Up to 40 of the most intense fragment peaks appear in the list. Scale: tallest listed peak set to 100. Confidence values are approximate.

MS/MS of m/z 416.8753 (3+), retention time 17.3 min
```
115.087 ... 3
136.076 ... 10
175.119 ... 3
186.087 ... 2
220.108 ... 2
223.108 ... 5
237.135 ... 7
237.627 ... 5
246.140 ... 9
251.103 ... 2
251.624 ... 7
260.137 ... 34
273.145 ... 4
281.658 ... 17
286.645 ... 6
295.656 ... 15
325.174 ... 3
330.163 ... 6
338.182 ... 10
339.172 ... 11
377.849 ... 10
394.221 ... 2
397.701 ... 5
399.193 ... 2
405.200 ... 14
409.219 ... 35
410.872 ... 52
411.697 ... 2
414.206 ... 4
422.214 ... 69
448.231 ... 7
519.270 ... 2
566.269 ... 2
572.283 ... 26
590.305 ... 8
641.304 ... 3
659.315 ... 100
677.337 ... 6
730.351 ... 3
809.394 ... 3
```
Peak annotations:
mz,ion
659.315,y5
422.214,b4
410.872,parent-H2O^3
409.219,y3
260.137,b5^2
572.283,y4
295.656,b6^2
405.200,y7-H2O^2
339.172,b7^2
136.076,imm(Y)
338.182,y2
590.305,b6
251.624,b5-NH3^2
237.135,b2
286.645,y4^2
330.163,y5^2
677.337,b7
223.108,internal-SY-CO
414.206,y7^2
809.394,y7-H2O
641.304,y5-H2O
730.351,y6
175.119,y1
394.221,a4
411.697,b8-H2O^2
251.103,internal-SY
186.087,internal-GQ
566.269,y10-H2O^2
519.270,b5
Top hit: VHGQPASYAYR
Match confidence: near certain, 99%
Next best: -
Precursor mass error: -0.5 ppm; Observed mass: 1247.604 Da

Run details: Conditions of this sample: run type: standard. Fragmentation | HCD. These are synthetic peptides, not a digest.